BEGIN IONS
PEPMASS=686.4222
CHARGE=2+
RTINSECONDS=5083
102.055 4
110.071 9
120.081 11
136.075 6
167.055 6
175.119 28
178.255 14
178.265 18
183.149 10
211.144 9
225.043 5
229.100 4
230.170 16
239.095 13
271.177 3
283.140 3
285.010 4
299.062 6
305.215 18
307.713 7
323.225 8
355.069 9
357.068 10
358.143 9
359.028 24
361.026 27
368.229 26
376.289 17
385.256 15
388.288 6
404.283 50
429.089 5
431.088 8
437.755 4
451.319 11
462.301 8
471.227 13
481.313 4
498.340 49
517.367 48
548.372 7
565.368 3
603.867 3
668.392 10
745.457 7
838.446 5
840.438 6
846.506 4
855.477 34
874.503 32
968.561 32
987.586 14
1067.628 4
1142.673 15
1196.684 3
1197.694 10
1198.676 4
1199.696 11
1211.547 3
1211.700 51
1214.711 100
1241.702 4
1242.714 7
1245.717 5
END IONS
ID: (tmtpro)-VLPMELPIR
Certainty: 99%
PTMs: a TMTpro tag on the N-terminus | Monoisotopic mass: 1370.8280 Da | Bond coverage: 6 of 8 | Observed mass: 1370.830 Da | Order not shown by the fragments: P3-M4, P7-I8
Fragment ions: 404.28 b1, 498.34 y4, 517.37 b2, 855.48 y7, 874.50 b5, 968.56 y8, 175.12 y1, 368.23 y3-NH3, 305.22 tag ion, 376.29 a1, 385.26 y3, 987.59 b6, 471.23 LPME internal, 358.14 PME internal, 745.46 b4, 838.45 y7-NH3, 481.31 y4-NH3, 846.51 a5, 102.06 E immonium, 271.18 y2-NH3

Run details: Sample: Mus musculus. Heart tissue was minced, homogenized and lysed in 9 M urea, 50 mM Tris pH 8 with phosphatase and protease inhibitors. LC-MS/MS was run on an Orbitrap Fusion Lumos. Conditions of this sample: material: heart. Digest: trypsin. Mass spectrometer Orbitrap Fusion Lumos, fragmentation HCD.